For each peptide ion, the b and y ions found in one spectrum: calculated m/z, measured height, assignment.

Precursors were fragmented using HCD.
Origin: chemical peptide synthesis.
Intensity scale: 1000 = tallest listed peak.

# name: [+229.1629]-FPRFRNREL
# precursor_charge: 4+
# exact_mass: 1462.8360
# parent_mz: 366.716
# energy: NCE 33
	132.102|88 (y1)
	311.859|88 (b5 3+)
	315.700|250 (b3 2+)
	344.198|59 (y5 2+)
	349.873|118 (b6 3+)
	363.209|132 (y8 3+)
	377.239|1000 (b1)
	389.234|29 (b4 2+)
	401.907|177 (b7 3+)
	417.246|74 (y3)
	417.733|397 (y6 2+)
	444.921|74 (b8 3+)
	467.285|59 (b5 2+)
	524.306|118 (b6 2+)
	531.289|103 (y4)
	544.310|103 (y8 2+)
$$$$

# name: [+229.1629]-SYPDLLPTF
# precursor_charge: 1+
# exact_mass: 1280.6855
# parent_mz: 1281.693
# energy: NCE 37
	267.134|20 (y2)
	317.202|200 (b1)
	364.187|30 (y3)
	480.266|240 (b2)
	577.318|10 (b3)
	692.345|1000 (b4)
	805.429|230 (b5)
	918.513|60 (b6)
$$$$

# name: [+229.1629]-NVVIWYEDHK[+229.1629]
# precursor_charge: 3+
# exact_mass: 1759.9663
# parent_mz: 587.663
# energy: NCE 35
	257.171|330 (y2 2+)
	314.684|190 (y3 2+)
	344.213|110 (b1)
	376.276|590 (y1)
	379.206|80 (y4 2+)
	443.282|430 (b2)
	460.737|130 (y5 2+)
	513.335|630 (y2)
	542.350|820 (b3)
	553.777|100 (y6 2+)
	628.362|260 (y3)
	655.434|1000 (b4)
	693.356|20 (b9 2+)
	757.404|300 (y4)
	841.513|360 (b5)
	920.468|230 (y5)
	1004.577|60 (b6)
	1106.547|100 (y6)
	1133.619|40 (b7)
	1219.631|30 (y7)
	1248.646|90 (b8)
$$$$

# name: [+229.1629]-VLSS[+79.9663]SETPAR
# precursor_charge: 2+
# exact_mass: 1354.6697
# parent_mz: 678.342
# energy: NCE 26
	175.119|720 (y1)
	329.239|830 (b1)
	343.209|680 (y3)
	442.323|350 (b2)
	444.257|1000 (y4)
	529.355|130 (b3)
	660.331|840 (y6)
	912.428|180 (b6)
	1027.446|80 (y9)
	1181.565|90 (b9)
$$$$

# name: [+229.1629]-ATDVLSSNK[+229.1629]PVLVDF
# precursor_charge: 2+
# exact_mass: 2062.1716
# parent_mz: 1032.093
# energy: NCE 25
	301.207|90 (b1)
	402.255|40 (b2)
	517.282|420 (b3)
	616.350|140 (b4)
	687.903|310 (b9 2+)
	689.387|170 (y6)
	729.434|160 (b5)
	736.430|20 (b10 2+)
	785.964|360 (b11 2+)
	816.466|80 (b6)
	842.506|530 (b12 2+)
	892.040|840 (b13 2+)
	903.498|30 (b7)
	949.554|1000 (b14 2+)
	1017.541|60 (b8)
	1046.645|40 (y7)
	1160.688|30 (y8)
	1247.720|40 (y9)
	1334.752|60 (y10)
	1374.799|90 (b9)
	1447.836|40 (y11)
	1546.904|70 (y12)
$$$$

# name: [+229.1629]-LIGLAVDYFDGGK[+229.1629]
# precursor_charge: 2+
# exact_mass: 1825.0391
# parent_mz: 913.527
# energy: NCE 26
	343.254|410 (b1)
	376.276|70 (y1)
	433.297|40 (y2)
	456.338|470 (b2)
	490.319|1000 (y3)
	513.360|140 (b3)
	605.346|120 (y4)
	626.444|360 (b4)
	697.481|320 (b5)
	742.403|40 (y12 2+)
	752.414|150 (y5)
	796.549|290 (b6)
	911.576|560 (b7)
	915.477|590 (y6)
	1030.504|330 (y7)
	1074.640|110 (b8)
	1129.573|240 (y8)
	1200.610|280 (y9)
	1221.708|50 (b9)
	1313.694|70 (y10)
	1336.735|540 (b10)
	1370.715|320 (y11)
	1393.756|30 (b11)
	1450.778|40 (b12)
	1483.799|220 (y12)
$$$$

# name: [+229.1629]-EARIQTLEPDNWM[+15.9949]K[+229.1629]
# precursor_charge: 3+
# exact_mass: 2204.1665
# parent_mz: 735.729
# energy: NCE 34
	293.679|102 (b3 2+)
	350.221|17 (b4 2+)
	355.199|34 (y3 2+)
	359.213|119 (b1)
	376.276|390 (y1)
	414.250|68 (b5 2+)
	430.250|34 (b2)
	464.774|102 (b6 2+)
	518.260|136 (y6 2+)
	521.316|186 (b7 2+)
	523.311|136 (y2)
	585.838|932 (b8 2+)
	586.351|1000 (b3)
	634.364|68 (b9 2+)
	691.878|712 (b10 2+)
	709.390|508 (y3)
	748.899|237 (b11 2+)
	823.433|102 (y4)
	827.494|17 (b5)
	841.939|51 (b12 2+)
	915.456|17 (b13 2+)
	928.541|34 (b6)
	938.460|34 (y5)
	1035.513|85 (y6)
	1041.625|51 (b7)
	1170.668|186 (b8)
	1382.748|34 (b10)
$$$$

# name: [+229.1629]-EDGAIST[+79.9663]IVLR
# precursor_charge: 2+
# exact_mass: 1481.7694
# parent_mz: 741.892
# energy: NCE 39
	175.119|1000 (y1)
	288.203|210 (y2)
	359.213|300 (b1)
	387.271|160 (y3)
	474.240|640 (b2)
	476.765|750 (y8 2+)
	500.355|230 (y4)
	531.261|120 (b3)
	602.298|520 (b4)
	715.382|510 (b5)
$$$$

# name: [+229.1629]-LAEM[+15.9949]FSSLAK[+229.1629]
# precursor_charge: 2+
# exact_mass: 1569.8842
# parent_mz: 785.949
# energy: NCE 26
	343.254|1000 (b1)
	376.276|910 (y1)
	414.291|620 (b2)
	447.313|630 (y2)
	543.334|830 (b3)
	560.397|250 (y3)
	647.429|360 (y4)
	690.369|280 (b4)
	734.461|530 (y5)
	837.438|200 (b5)
	881.529|350 (y6)
	924.470|130 (b6)
	1011.502|100 (b7)
	1028.565|270 (y7)
	1124.586|200 (b8)
	1157.607|150 (y8)
	1195.623|260 (b9)
	1228.645|420 (y9)
$$$$

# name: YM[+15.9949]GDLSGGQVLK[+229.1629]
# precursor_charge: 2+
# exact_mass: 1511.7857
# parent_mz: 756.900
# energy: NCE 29
	311.106|210 (b2)
	368.127|70 (b3)
	376.276|540 (y1)
	483.154|290 (b4)
	489.360|720 (y2)
	588.428|440 (y3)
	675.368|60 (y11 2+)
	716.487|70 (y4)
	773.508|290 (y5)
	830.530|820 (y6)
	917.562|1000 (y7)
	1030.646|280 (y8)
	1145.673|70 (y9)
	1202.694|560 (y10)
$$$$

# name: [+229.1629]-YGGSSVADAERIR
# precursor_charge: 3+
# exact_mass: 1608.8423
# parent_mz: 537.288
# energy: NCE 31
	175.119|230 (y1)
	222.656|250 (y3 2+)
	288.203|30 (y2)
	322.696|1000 (y5 2+)
	380.209|50 (y6 2+)
	393.234|40 (b1)
	415.728|40 (y7 2+)
	444.304|20 (y3)
	450.255|20 (b2)
	465.262|20 (y8 2+)
	507.276|20 (b3)
	508.778|20 (y9 2+)
	573.347|20 (y4)
	580.805|10 (y11 2+)
	594.308|70 (b4)
	609.315|130 (y12 2+)
	644.384|50 (y5)
	661.831|180 (b11 2+)
	681.341|280 (b5)
	718.373|190 (b12 2+)
	759.411|40 (y6)
	780.409|100 (b6)
	830.448|50 (y7)
	851.446|30 (b7)
	966.473|230 (b8)
	1166.553|30 (b10)
$$$$

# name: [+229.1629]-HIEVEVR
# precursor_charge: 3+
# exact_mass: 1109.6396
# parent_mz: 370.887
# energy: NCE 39
	175.119|300 (y1)
	184.118|150 (b1 2+)
	240.660|10 (b2 2+)
	274.187|430 (y2)
	305.182|30 (b3 2+)
	367.229|1000 (b1)
	403.230|130 (y3)
	480.313|110 (b2)
	502.298|180 (y4)
	609.356|60 (b3)
	631.341|130 (y5)
	744.425|10 (y6)
$$$$

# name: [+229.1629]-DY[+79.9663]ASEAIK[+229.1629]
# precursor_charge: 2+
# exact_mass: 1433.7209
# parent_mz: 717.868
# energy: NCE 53
	345.197|1000 (b1)
	376.276|390 (y1)
	489.360|90 (y2)
	560.397|100 (y3)
	588.227|330 (b2)
	659.264|160 (b3)
	689.440|30 (y4)
	746.296|80 (b4)
	875.339|160 (b5)
	946.376|30 (b6)
$$$$